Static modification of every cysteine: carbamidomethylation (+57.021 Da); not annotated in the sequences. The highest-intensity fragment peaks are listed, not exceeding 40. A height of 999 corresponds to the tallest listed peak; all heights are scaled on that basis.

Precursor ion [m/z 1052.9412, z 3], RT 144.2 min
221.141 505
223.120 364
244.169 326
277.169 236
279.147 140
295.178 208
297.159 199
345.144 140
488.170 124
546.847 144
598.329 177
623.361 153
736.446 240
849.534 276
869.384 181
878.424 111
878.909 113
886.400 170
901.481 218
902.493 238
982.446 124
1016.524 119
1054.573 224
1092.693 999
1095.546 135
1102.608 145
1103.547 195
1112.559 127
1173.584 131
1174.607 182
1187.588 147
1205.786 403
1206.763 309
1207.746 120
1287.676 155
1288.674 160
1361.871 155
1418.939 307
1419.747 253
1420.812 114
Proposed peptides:
1. NDEELNK(carb)LLGGVTIAQGGVLPNIQAVLLPK 0.40
Observed mass: 3155.802 Da
Marked peaks: y2 244.169, y10 1092.693, y10²⁺ 546.847, y11 1205.786, y13 1361.871, b4 488.170, b7 886.400, b9 1112.559, b7-NH3 869.384, b9-NH3 1095.546, int PNIQAV 623.361

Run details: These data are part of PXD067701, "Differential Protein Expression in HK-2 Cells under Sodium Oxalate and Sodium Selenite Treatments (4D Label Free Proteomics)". The sample was prepared from Homo sapiens. Experimental condition: strain: HK-2; material: cells; treatment: sodium oxalate. Enzyme used for proteolysis: trypsin. Setup: Q Exactive, HCD.